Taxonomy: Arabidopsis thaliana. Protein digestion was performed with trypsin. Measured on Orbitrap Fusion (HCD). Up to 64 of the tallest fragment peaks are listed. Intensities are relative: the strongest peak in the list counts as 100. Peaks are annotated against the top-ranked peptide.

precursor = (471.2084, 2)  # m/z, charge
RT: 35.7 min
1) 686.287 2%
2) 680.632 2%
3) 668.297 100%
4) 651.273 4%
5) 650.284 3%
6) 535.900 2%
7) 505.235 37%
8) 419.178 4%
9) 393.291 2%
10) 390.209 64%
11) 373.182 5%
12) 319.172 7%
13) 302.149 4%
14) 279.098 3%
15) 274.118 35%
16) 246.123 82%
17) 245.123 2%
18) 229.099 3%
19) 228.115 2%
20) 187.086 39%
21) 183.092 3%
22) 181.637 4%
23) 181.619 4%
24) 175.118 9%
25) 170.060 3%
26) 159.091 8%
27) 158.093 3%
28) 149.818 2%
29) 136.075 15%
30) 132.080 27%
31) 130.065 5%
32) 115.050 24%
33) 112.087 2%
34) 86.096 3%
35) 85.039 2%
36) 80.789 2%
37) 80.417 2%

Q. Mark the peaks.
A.
  112.087 immonium R-NH3
  136.075 immonium Y
  158.093 y1-NH3
  159.091 immonium W
  175.118 y1
  245.123 y2-NH3
  246.123 a2
  274.118 b2
  279.098 int YD
  302.149 y3-NH3
  319.172 y3
  373.182 y4-NH3
  390.209 y4
  505.235 y5
  650.284 y6-H2O
  651.273 y6-NH3
  668.297 y6

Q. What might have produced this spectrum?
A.
1. SWYDAGSR (very high, 99%)

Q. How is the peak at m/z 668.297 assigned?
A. m/z 668.297: y6, the last 6 residues (YDAGSR), charge 1+.

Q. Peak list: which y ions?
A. y1, y3, y4, y5 and y6.